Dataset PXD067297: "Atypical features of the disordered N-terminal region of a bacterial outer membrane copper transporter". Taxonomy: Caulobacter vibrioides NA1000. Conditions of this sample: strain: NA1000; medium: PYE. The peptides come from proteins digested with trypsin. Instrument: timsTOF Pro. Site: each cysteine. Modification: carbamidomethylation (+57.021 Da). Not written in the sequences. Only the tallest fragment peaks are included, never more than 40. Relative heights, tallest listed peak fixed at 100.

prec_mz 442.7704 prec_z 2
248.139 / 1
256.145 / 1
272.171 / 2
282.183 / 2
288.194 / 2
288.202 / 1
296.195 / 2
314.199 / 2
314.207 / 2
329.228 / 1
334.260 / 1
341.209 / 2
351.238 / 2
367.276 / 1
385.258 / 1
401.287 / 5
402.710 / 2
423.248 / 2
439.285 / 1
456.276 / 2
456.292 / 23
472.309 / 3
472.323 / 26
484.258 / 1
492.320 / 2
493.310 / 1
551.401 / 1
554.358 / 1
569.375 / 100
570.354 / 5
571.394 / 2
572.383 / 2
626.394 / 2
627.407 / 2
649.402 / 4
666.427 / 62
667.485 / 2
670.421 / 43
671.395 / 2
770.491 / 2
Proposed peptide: FAPPALLR
Match confidence: 99%
Alternative assignments: -
PTMs: none
Elemental formula: C43H69N11O9
Calculated monoisotopic mass: 883.5280 Da
Error: -1.9 ppm
Explained intensity: 63%
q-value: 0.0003
Taxon: Caulobacter vibrioides
Measured neutral mass: 883.526 Da
Stretches of unproven order: F1-A2, L7-R8
Explained peaks:
248.139 / 1 ?
256.145 / 1 ?
272.171 / 2 ?
282.183 / 2 internal PAL
288.194 / 2 ?
288.202 / 1 y2
296.195 / 2 ?
314.199 / 2 ?
314.207 / 2 ?
329.228 / 1 ?
334.260 / 1 ?
341.209 / 2 ?
351.238 / 2 ?
367.276 / 1 ?
385.258 / 1 ?
401.287 / 5 y3
402.710 / 2 ?
423.248 / 2 ?
439.285 / 1 ?
456.276 / 2 ?
456.292 / 23 ?
472.309 / 3 ?
472.323 / 26 y4
484.258 / 1 b5
492.320 / 2 internal PPALL
493.310 / 1 ?
551.401 / 1 ?
554.358 / 1 ?
569.375 / 100 y5
570.354 / 5 ?
571.394 / 2 ?
572.383 / 2 ?
626.394 / 2 ?
627.407 / 2 ?
649.402 / 4 y6-NH3
666.427 / 62 y6
667.485 / 2 ?
670.421 / 43 ?
671.395 / 2 ?
770.491 / 2 ?
Further peaks fit a co-eluting peptide: LVTIALPR (2+, m/z 441.79): y2 272.171, b3 314.207, y3 385.258, y4 456.292, y6 670.421